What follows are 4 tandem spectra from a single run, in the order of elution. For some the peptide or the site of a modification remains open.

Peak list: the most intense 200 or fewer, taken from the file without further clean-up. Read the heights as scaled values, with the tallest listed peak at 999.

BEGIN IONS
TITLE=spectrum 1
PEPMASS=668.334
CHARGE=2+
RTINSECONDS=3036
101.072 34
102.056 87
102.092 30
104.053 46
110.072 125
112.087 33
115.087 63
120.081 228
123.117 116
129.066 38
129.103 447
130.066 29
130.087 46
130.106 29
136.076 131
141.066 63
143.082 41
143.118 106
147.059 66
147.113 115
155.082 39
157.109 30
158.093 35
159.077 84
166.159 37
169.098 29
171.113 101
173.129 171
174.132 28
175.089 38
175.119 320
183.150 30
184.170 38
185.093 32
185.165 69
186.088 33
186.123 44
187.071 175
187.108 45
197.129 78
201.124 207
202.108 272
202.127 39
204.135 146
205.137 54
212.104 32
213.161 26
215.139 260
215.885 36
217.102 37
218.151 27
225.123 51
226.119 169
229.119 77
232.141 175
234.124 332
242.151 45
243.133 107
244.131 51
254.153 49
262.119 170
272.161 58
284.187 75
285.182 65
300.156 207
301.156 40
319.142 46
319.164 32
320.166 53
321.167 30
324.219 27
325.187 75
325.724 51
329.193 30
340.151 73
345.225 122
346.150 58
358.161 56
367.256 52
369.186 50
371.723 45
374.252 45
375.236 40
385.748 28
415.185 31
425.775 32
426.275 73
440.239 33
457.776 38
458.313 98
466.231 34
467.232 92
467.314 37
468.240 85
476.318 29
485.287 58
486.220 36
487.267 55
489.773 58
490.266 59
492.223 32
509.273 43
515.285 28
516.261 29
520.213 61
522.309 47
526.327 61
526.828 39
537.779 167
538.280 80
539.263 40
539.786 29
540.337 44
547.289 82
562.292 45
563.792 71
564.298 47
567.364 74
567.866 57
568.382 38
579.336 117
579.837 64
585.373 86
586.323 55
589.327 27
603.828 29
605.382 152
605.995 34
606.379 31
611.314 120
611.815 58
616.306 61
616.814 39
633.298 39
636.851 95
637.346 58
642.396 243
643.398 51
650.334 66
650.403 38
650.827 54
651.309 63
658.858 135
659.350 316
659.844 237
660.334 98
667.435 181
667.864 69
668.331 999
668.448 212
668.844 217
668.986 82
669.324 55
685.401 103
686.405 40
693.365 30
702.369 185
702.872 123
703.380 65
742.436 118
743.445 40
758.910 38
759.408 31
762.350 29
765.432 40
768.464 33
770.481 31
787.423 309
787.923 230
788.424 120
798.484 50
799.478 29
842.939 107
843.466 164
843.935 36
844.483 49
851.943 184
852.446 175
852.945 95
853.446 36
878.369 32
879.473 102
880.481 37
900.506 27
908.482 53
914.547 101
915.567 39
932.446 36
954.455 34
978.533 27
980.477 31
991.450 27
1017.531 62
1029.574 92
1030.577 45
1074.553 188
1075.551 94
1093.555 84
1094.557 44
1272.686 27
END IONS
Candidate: NFGC(pam)THFIIGR (0.75)
Ions assigned: immonium H = 110.072, immonium R-NH3 = 112.087, immonium F = 120.081, y1-H2O = 157.109, y1-NH3 = 158.093, y1 = 175.119, y2 = 232.141, a2 = 234.124, b2 = 262.119, b3 = 319.142, y3 = 345.225, y6^2 = 371.723, y4 = 458.313, y8^2 = 509.273, y9^2 = 537.779, y9^2 isotope = 538.280, y5 = 605.382, y10^2 = 611.314, y10^2 isotope = 611.815, y6 = 742.436, y6 isotope = 743.445, b7 = 878.369, b8 = 991.450, y8 = 1017.531, y9 = 1074.553, y9 isotope = 1075.551

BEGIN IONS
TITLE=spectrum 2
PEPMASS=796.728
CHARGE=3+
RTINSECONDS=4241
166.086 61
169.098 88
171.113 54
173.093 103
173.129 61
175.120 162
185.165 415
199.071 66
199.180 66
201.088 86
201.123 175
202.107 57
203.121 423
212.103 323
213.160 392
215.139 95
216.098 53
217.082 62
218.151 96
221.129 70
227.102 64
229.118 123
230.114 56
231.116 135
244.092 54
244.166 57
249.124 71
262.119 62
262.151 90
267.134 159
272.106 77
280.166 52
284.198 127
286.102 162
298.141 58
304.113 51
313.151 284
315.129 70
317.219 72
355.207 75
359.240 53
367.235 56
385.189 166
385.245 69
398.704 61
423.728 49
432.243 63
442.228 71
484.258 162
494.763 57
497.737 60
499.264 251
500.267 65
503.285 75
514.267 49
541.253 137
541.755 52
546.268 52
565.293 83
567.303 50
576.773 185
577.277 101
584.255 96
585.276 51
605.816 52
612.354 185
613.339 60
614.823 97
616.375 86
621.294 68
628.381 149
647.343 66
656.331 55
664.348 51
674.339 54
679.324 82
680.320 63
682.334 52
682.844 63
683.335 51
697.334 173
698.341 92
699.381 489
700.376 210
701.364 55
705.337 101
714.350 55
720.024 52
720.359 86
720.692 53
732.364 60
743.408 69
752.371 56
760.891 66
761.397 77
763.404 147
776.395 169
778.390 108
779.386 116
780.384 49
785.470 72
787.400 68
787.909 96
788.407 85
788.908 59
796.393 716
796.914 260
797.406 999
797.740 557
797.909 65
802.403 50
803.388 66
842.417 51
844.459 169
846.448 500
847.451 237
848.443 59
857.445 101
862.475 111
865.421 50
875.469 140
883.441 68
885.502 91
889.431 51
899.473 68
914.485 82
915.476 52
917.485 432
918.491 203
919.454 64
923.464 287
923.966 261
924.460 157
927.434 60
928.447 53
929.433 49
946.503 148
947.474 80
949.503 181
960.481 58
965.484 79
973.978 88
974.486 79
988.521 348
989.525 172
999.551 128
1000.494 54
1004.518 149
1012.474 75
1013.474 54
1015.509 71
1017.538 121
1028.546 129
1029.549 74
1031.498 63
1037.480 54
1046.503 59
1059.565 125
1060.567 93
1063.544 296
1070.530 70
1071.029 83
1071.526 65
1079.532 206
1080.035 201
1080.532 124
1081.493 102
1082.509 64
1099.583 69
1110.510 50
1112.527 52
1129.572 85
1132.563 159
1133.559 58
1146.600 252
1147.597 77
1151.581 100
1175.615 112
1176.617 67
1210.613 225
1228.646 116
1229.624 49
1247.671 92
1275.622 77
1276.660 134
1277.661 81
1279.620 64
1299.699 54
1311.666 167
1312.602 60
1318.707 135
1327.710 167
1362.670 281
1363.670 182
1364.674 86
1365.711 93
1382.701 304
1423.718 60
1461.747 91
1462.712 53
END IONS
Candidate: VMPNTPC(pam)LVSESAAAFSLGSHAK (0.70)
Ions assigned: y2-NH3 = 201.123, a2 = 203.121, internal-SAA-H2O = 212.103, y2 = 218.151, internal-SAA = 230.114, b2 = 231.116, internal-SES-H2O = 286.102, internal-SES = 304.113, internal-PNT = 313.151, y3 = 355.207, internal-PC(pam)L = 385.189, y8^2 = 423.728, internal-PC(pam)LV = 484.258, y10^2 = 494.763, y5 = 499.264, y5 isotope = 500.267, y12-NH3^2 = 565.293, internal-PNTPC(pam) = 584.255, y6 = 612.354, internal-PNTPC(pam)L = 697.334, internal-PNTPC(pam)L isotope = 698.341, y7 = 699.381, y21^3 = 720.024, y21^3 isotope = 720.359, y21^3 2nd isotope = 720.692, y16^2 = 787.909, y16^2 isotope = 788.407, y16^2 2nd isotope = 788.908, y8 = 846.448, y8 isotope = 847.451, y9-H2O = 899.473, y9 = 917.485, y9 isotope = 918.491, y18^2 = 923.464, y18^2 isotope = 923.966, y18^2 2nd isotope = 924.460, b8 = 927.434, y19-NH3^2 = 965.484, y19^2 = 973.978, y19^2 isotope = 974.486, y10 = 988.521, y10 isotope = 989.525, y11 = 1059.565, y11 isotope = 1060.567, y21-H2O^2 = 1070.530, y21-H2O^2 isotope = 1071.029, y21-H2O^2 2nd isotope = 1071.526, y21^2 = 1079.532, y21^2 isotope = 1080.035, y21^2 2nd isotope = 1080.532, b22-H2O^2 = 1112.527, y12-NH3 = 1129.572, y12 = 1146.600, y12 isotope = 1147.597, y13 = 1275.622, b12-NH3 = 1312.602, y14 = 1362.670, y14 isotope = 1363.670, y14 2nd isotope = 1364.674, y15 = 1461.747

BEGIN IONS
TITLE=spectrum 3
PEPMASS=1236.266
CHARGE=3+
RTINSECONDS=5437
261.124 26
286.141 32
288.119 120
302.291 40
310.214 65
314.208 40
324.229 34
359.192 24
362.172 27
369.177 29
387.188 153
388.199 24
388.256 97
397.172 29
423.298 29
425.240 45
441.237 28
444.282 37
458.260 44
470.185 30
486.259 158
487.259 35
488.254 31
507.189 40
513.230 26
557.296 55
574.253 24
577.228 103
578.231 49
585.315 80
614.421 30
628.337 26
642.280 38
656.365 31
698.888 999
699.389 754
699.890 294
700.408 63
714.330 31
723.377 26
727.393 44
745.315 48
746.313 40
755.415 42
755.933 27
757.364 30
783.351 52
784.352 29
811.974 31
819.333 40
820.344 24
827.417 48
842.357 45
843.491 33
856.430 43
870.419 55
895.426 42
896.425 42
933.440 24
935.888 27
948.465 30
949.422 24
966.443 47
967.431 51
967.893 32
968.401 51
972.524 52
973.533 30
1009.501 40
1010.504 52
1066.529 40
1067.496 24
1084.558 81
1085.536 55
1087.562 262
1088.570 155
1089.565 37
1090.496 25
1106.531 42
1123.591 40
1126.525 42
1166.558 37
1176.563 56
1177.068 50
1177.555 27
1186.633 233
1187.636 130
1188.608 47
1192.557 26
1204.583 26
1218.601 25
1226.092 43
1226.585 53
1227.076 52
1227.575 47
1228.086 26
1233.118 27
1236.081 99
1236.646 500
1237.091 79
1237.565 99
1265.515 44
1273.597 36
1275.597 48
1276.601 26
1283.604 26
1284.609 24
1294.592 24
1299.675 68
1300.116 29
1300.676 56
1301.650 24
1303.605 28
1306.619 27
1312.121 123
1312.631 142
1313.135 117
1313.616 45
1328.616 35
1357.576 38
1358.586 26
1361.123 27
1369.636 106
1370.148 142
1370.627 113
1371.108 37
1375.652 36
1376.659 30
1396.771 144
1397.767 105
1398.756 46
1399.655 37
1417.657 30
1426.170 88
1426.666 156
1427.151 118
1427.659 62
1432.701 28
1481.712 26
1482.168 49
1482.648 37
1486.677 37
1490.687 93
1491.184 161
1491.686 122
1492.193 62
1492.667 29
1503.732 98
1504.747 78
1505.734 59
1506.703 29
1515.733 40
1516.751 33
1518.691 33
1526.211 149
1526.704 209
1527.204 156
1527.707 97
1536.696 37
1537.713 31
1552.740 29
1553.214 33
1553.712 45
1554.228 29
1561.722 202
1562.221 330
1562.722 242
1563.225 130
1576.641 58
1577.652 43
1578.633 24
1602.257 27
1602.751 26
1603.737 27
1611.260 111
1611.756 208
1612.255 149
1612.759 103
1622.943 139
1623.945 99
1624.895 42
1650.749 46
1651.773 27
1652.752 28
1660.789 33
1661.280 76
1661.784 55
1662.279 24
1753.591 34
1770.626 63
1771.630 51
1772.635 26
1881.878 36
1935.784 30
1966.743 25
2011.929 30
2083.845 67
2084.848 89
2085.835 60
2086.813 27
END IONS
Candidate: TGEVVVAAELDGDVTSAELTVNHAEDSAVLE(me)VC(cam)HR (0.80); else TGEVVVAAELDGDVTSAELTVNHAEDSAVLEVC(cam)HR(me) (0.05)
These differ only in where the modification sits.
Ions assigned under the best match: y4^2 = 286.141, b3 = 288.119, internal-LTV = 314.208, a4 = 359.192, b4-H2O = 369.177, b4 = 387.188, a5 = 458.260, b5 = 486.259, b5 isotope = 487.259, b6 = 585.315, b7 = 656.365, y5 = 714.330, b8 = 727.393, y6 = 827.417, b9 = 856.430, b11-H2O = 1066.529, b11 = 1084.558, y21^2 = 1176.563, y21^2 isotope = 1177.068, y22^2 = 1226.092, y22^2 isotope = 1226.585, y22^2 2nd isotope = 1227.076, y22^2 3rd isotope = 1227.575, y23^2 = 1283.604, b26-NH3^2 = 1303.605, b26^2 = 1312.121, b26^2 isotope = 1312.631, b26^2 2nd isotope = 1313.135, y11 = 1328.616, y25-NH3^2 = 1361.123, y25^2 = 1369.636, y25^2 isotope = 1370.148, y12 = 1399.655, y26-NH3^2 = 1417.657, y26^2 = 1426.170, y26^2 isotope = 1426.666, y27-H2O^2 = 1481.712, y27-NH3^2 = 1482.168, y27^2 = 1490.687, y27^2 isotope = 1491.184, y27^2 2nd isotope = 1491.686, y27^2 3rd isotope = 1492.193, y13-H2O = 1518.691, y28^2 = 1526.211, y28^2 isotope = 1526.704, y28^2 2nd isotope = 1527.204, y28^2 3rd isotope = 1527.707, y13 = 1536.696, y29-H2O^2 = 1552.740, y29-NH3^2 = 1553.214, y29-NH3^2 isotope = 1553.712, y29^2 = 1561.722, y29^2 isotope = 1562.221, y29^2 2nd isotope = 1562.722, y29^2 3rd isotope = 1563.225, y30-H2O^2 = 1602.257, y30-H2O^2 isotope = 1602.751, y30^2 = 1611.260, y30^2 isotope = 1611.756, y30^2 2nd isotope = 1612.255, y30^2 3rd isotope = 1612.759, y14 = 1650.749, y31-H2O^2 = 1651.773, y31^2 = 1660.789, y31^2 isotope = 1661.280, y31^2 2nd isotope = 1661.784, y31^2 3rd isotope = 1662.279

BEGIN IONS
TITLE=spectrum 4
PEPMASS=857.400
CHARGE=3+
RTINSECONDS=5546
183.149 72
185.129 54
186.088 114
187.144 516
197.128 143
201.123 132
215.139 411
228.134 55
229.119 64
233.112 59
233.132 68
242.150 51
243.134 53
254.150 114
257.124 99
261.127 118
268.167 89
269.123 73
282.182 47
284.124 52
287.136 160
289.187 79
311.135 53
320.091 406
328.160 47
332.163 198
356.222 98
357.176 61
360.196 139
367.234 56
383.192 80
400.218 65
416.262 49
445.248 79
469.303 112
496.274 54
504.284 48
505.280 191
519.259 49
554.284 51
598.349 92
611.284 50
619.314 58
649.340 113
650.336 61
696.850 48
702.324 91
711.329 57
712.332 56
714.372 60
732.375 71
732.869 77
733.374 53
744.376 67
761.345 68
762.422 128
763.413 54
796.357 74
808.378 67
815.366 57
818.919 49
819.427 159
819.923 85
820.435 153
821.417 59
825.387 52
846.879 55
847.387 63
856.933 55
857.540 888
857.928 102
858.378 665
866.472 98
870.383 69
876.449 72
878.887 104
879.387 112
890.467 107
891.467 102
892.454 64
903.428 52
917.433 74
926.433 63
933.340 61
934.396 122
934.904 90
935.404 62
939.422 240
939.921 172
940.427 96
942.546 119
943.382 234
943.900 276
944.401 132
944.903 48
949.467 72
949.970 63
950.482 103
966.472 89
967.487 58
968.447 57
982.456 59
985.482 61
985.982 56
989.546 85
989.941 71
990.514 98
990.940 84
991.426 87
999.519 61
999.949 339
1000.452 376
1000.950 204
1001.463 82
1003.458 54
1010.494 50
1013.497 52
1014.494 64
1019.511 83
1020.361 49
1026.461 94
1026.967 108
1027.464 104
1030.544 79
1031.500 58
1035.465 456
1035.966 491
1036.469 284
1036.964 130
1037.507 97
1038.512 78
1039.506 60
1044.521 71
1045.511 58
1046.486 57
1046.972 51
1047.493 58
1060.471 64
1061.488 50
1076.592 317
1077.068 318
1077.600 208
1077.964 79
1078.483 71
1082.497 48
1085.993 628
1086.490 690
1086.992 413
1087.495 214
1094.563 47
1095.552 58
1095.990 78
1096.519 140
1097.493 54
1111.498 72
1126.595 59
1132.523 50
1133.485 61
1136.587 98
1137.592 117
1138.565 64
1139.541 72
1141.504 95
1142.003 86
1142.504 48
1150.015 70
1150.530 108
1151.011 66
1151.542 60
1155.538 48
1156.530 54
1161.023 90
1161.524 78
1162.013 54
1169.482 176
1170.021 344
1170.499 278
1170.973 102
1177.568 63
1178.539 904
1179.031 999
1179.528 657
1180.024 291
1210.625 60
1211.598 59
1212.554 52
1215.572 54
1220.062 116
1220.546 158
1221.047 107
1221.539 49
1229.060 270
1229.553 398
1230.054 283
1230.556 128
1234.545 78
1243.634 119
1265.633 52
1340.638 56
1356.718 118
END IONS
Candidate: LTGQTAIEQLTSGHLSPFGDGQGAF, carrying a calcium ion in place of two protons (+37.947 Da) at an undetermined site (0.40)
Ions assigned: internal-AI = 185.129, internal-GQ = 186.088, a2 = 187.144, b2-H2O = 197.128, internal-LS = 201.123, b2 = 215.139, internal-QL = 242.150, internal-IE = 243.134, b3-H2O = 254.150, internal-QGA = 257.124, internal-TGQ-H2O = 269.123, internal-TGQ = 287.136, internal-SPF = 332.163, b4-NH3 = 383.192, b4 = 400.218, internal-LSPF = 445.248, b6-H2O = 554.284, b16^2 = 819.427, b16^2 isotope = 819.923, y17-NH3^2 = 870.383, y17^2 = 878.887, y17^2 isotope = 879.387, y9 = 933.340, y18-H2O^2 = 934.396, y18-H2O^2 isotope = 934.904, y18-H2O^2 2nd isotope = 935.404, y19-H2O^2 = 990.940, y19-NH3^2 = 991.426, y19^2 = 999.949, y19^2 isotope = 1000.452, y19^2 2nd isotope = 1000.950, y10 = 1020.361, y20-H2O^2 = 1026.461, y20-H2O^2 isotope = 1026.967, y20-H2O^2 2nd isotope = 1027.464, y20^2 = 1035.465, y20^2 isotope = 1035.966, y20^2 2nd isotope = 1036.469, y20^2 3rd isotope = 1036.964, b20^2 = 1046.486, y21^2 = 1085.993, y21^2 isotope = 1086.490, y21^2 2nd isotope = 1086.992, y21^2 3rd isotope = 1087.495, y22-NH3^2 = 1141.504, y22-NH3^2 isotope = 1142.003, y22-NH3^2 2nd isotope = 1142.504, y22^2 = 1150.015, y23-NH3^2 = 1170.021, y23^2 = 1178.539, y23^2 isotope = 1179.031, y23^2 2nd isotope = 1179.528, y23^2 3rd isotope = 1180.024, y24-H2O^2 = 1220.062, y24-NH3^2 = 1220.546, y24-NH3^2 isotope = 1221.047, y24-NH3^2 2nd isotope = 1221.539, y24^2 = 1229.060, y24^2 isotope = 1229.553, y24^2 2nd isotope = 1230.054, y24^2 3rd isotope = 1230.556, b12 = 1243.634

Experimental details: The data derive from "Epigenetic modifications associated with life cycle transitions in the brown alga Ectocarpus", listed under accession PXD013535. Sample: Ectocarpus siliculosus. Recorded for this sample: strain: Ec32; material: histones from isolated nuclei; extract: acid-extracted histones, SDS-PAGE gel band, protease digest. Digestion was done with trypsin. The mass spectrometer used was Q Exactive HF-X, with HCD as the fragmentation method.